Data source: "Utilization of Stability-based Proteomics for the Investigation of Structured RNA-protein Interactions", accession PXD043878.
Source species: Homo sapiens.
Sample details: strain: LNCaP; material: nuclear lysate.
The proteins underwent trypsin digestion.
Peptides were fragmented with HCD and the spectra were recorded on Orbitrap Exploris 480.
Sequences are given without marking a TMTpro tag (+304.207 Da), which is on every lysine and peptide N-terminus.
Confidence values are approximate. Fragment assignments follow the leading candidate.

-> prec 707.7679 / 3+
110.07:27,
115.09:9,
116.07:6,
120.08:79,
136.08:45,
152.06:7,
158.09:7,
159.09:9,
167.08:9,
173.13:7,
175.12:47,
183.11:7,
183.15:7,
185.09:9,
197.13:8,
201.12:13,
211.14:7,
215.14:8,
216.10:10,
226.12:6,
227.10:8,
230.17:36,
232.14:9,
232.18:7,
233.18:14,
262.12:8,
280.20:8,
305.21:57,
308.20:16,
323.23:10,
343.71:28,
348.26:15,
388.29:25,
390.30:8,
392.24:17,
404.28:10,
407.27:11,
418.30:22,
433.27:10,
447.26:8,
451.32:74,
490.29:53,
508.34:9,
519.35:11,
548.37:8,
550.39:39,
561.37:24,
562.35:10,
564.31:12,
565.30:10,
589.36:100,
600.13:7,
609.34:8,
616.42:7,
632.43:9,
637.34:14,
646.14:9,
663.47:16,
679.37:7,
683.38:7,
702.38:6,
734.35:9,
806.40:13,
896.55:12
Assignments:
imm F	120.08
tag ion	305.21
int. PPL	308.20
int. VPPL	407.27
y1+	451.32
b2+	490.29
y2+	550.39
a3+	561.37
b3+	589.36
y3+	663.47
b6+	896.55
Candidate: GQVPPLVTTNFLVK
Probability: 90%
Alternative assignments: none found
Modified residues: only the fixed ones
Molecular formula: C87[13C]14H167N19[15N]4O25
Calculated monoisotopic mass: 2120.2855 Da
Explained intensity: 43%
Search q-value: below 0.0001
Source protein: Protein transport protein Sec24C (SEC24C, P53992)
Species: Homo sapiens
Residues whose order the peaks leave open: G1-Q2, P4-L6, V7-F11